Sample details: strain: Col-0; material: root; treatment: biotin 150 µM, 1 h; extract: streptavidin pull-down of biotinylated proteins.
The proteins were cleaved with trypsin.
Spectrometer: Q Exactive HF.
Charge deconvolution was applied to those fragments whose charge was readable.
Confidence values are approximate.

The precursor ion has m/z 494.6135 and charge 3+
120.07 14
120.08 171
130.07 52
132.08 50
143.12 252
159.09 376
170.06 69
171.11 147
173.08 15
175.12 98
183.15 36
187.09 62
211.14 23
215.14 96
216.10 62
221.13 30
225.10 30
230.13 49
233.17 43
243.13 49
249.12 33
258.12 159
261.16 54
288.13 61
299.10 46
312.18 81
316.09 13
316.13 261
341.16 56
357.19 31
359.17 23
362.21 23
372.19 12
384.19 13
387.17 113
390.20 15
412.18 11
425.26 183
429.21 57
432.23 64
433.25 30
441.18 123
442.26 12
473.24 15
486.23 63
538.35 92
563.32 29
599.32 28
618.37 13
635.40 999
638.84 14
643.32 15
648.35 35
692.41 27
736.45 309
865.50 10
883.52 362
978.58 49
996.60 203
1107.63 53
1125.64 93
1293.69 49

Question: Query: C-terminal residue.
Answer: Arginine, R.

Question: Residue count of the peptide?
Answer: Its length is 12 residues.

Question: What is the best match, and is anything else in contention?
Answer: {"VAWEIFTPLLHR": "99%"}

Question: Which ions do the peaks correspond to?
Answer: 120.08 (immonium F), 143.12 (a2), 159.09 (immonium W), 171.11 (b2), 175.12 (y1), 183.15 (int PL-CO), 211.14 (int PL), 215.14 (int EI-CO), 221.13 (int FT-CO), 230.13 (int AW-CO), 243.13 (int EI), 249.12 (int FT), 258.12 (int AW), 261.16 (y4-NH3++), 288.13 (int WE-CO), 312.18 (y2), 316.13 (int WE), 357.19 (b3), 362.21 (int IFT), 372.19 (int EIF-H2O), 387.17 (int AWE), 390.20 (int EIF), 425.26 (y3), 429.21 (int WEI), 433.25 (y7-H2O++), 442.26 (y7++), 486.23 (b4), 538.35 (y4), 563.32 (y9++), 599.32 (b5), 618.37 (y5-NH3), 635.40 (y5), 736.45 (y6), 865.50 (y7-H2O), 883.52 (y7), 978.58 (y8-H2O), 996.60 (y8), 1107.63 (y9-H2O), 1125.64 (y9)

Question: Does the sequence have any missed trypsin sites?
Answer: It has none.

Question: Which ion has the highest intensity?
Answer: Ion y5 is the peak at m/z 635.40: the last 5 residues (PLLHR), charge 1+.

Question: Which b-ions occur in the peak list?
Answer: b2, b3, b4 and b5.